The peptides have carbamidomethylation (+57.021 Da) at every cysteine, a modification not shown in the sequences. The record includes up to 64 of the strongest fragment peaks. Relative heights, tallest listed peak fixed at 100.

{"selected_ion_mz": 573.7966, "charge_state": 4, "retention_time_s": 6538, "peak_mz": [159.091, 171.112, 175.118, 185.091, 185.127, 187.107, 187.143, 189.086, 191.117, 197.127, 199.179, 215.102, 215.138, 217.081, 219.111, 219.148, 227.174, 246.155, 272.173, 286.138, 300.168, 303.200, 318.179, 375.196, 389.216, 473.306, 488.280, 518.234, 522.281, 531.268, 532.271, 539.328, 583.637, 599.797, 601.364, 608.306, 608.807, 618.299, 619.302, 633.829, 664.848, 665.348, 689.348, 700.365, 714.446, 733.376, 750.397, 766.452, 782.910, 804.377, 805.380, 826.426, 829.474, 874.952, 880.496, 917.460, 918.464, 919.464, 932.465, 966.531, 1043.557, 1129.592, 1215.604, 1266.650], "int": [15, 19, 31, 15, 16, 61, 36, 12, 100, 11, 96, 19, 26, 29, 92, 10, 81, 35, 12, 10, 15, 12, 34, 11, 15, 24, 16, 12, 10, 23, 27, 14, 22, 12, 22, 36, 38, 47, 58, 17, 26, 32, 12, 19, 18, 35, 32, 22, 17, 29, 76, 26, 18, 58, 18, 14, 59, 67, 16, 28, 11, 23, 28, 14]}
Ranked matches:
* LTDVDPSVAQHYHDILLEAR (prob. 99%)
PTMs: none; Formula: C101H158N28O33; Share of listed intensity explained: 27%; Bonds covered: 16 of 19; Organism: Sparus aurata; Observed mass: 2291.157 Da
Peak labels:
  175.118 y1
  246.155 y2
  375.196 y3
  488.280 y4
  601.364 y5
  714.446 y6
  829.474 y7
  966.531 y8
  1129.592 y9
  1266.650 y10
  633.829 y10^2+
  733.376 y12^2+
  782.910 y13^2+
  522.281 y13^3+
  826.426 y14^2+
  874.952 y15^2+
  583.637 y15^3+
  932.465 y16^2+
  215.138 b2
  689.348 y11-17^2+
  197.127 b2-18
  187.143 a2
Looks chimeric with: LIIWSPVCR (2+, m/z 572.32): b2 227.174, y4 531.268, y5 618.299, y6 804.377, y7 917.460

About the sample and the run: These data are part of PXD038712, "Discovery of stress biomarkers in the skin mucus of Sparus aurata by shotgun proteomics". Organism of origin: Sparus aurata. Conditions of this sample: material: skin mucus; treatment: hypoxia. The sample was digested using trypsin. Acquired on Q Exactive.